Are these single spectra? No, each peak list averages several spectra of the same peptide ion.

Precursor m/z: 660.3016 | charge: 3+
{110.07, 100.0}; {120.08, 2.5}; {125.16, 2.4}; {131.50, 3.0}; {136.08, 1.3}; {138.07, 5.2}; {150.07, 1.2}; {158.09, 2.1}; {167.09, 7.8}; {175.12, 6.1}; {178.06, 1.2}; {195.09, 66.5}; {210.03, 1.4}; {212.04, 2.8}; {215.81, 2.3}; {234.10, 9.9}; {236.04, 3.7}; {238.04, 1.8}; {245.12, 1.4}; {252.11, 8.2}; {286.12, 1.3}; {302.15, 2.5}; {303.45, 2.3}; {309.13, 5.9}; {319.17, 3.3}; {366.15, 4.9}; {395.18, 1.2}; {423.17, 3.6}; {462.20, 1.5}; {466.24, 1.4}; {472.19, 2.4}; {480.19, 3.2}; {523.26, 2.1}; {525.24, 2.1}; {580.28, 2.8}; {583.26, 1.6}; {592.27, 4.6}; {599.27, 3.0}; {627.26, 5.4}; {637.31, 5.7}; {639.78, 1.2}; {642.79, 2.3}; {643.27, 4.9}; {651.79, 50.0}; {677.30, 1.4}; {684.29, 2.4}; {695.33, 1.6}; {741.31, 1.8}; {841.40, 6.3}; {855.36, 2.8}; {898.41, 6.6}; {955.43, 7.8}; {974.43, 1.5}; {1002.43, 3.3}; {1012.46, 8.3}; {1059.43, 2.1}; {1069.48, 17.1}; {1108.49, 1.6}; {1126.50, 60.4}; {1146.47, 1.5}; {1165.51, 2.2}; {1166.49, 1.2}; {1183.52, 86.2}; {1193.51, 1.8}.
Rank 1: SRFGGGSGFGGGGFGGGSFGGGR
Match confidence: highly likely
Modified residues: none
Molecular formula: C85H119N29O27
Calculated mass: 1977.8830 Da
Stretches of unproven order: S1-F9, F14-G16, S18-G22
Interpreted peaks:
mz,ion
1126.50,y_14
1069.48,y_13
1012.46,y_12
955.43,y_11
898.41,y_10
175.12,y_1
637.31,y_7
580.28,y_6
120.08,immonium F
158.09,y_1-17
1108.49,y_14-18
677.30,y_8-17

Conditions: Sample: Escherichia coli. Fragmentation technique: HCD.